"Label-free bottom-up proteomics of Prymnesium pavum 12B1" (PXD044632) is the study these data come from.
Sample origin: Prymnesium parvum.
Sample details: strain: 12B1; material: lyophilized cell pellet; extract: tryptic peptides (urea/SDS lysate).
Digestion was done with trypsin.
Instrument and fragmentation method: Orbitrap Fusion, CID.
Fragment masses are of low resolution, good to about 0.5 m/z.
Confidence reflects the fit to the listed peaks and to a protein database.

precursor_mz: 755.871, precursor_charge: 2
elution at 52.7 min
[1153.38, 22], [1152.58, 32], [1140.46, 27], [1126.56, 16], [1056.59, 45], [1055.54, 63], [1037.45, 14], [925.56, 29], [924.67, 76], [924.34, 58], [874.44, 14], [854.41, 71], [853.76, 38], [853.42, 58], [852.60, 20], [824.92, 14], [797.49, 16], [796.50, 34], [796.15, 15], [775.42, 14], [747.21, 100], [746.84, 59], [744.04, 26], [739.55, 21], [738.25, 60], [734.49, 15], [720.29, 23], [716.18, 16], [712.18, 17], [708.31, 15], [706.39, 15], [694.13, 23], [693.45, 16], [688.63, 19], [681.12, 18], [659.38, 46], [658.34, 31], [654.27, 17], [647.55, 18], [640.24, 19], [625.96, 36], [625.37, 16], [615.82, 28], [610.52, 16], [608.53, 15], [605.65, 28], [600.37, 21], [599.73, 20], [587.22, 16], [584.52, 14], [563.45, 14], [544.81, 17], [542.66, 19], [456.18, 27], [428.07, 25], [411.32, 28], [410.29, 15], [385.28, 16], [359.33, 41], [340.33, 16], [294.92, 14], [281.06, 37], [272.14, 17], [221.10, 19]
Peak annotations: y3 at 359.33 | y6 at 659.38 | y7 at 796.50 | y8 at 853.42 | y9 at 924.67 | y10 at 1055.54 | y11 at 1126.56 | b4 at 385.28 | b5 at 456.18 | b6 at 587.22 | b7 at 658.34 | b9 at 852.60 | b11 at 1037.45 | b12 at 1152.58 | b7-18 at 640.24 | precursor-18^2 at 747.21 | y7 13C at 797.49 | y9 13C at 925.56 | y10 13C at 1056.59 | b12 13C at 1153.38
ID: ALEAAMAGHNADALR
Estimated confidence: 0.99
Modified residues: none | Chemical formula: C62H103N21O21S | Matched intensity: 41% | Bonds covered: 8 of 14 | Precursor neutral mass: 1509.727 Da | Stretches of unproven order: A1-A4, N10-A11, A13-R15